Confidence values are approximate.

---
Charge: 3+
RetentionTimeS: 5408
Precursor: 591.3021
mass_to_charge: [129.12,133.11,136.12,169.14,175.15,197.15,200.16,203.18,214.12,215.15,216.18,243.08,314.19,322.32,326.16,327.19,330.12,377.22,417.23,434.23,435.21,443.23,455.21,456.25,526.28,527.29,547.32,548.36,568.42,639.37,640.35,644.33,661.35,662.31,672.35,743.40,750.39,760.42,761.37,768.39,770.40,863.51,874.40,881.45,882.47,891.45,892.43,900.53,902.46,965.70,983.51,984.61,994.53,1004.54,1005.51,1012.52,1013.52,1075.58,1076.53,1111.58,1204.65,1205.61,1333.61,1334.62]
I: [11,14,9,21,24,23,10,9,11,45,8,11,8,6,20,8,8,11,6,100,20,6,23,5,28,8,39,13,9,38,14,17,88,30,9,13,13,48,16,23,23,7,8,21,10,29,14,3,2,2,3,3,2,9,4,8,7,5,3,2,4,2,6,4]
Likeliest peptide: ELPVEEALMVNLGSDR, firm, 99%
Chemical formula: C75H126N20O27S
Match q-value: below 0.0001
From protein: DENN domain-containing protein 2B (Dennd2b, Q924W7)
Measured neutral mass: 1770.884 Da
Peak assignments: y1 at 175.15, y3 at 377.22, y4 at 434.23, y5 at 547.32, y6 at 661.35, y7 at 760.42, y8 at 891.45, y9 at 1004.54, y10 at 1075.58, y11 at 1204.65, y12 at 1333.61, b2 at 243.08, b5 at 568.42, b7 at 768.39, b8 at 881.45, b9 at 1012.52, b10 at 1111.58, y4-NH3 at 417.23, y6-NH3 at 644.33, y7-NH3 at 743.40, y8-NH3 at 874.40, b7-H2O at 750.39, b8-H2O at 863.51, b9-H2O at 994.53, a2 at 215.15, y4 13C at 435.21, y5 13C at 548.36, y6 13C at 662.31, y7 13C at 761.37, b8 13C at 882.47, y8 13C at 892.43, y9 13C at 1005.51, b9 13C at 1013.52, y10 13C at 1076.53, y11 13C at 1205.61, y12 13C at 1334.62

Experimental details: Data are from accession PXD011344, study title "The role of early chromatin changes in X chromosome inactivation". The biological material was derived from Mus musculus. Conditions of this sample: strain: TX1072 female embryonic stem cell line or derived clone; material: embryonic stem cell nuclear extract; extract: anti-FLAG immunoprecipitation, on-bead digest. Proteins were proteolysed with trypsin. Fragmentation: HCD; instrument: Orbitrap Fusion. Low-resolution MS/MS; allow 0.5 m/z on fragment masses.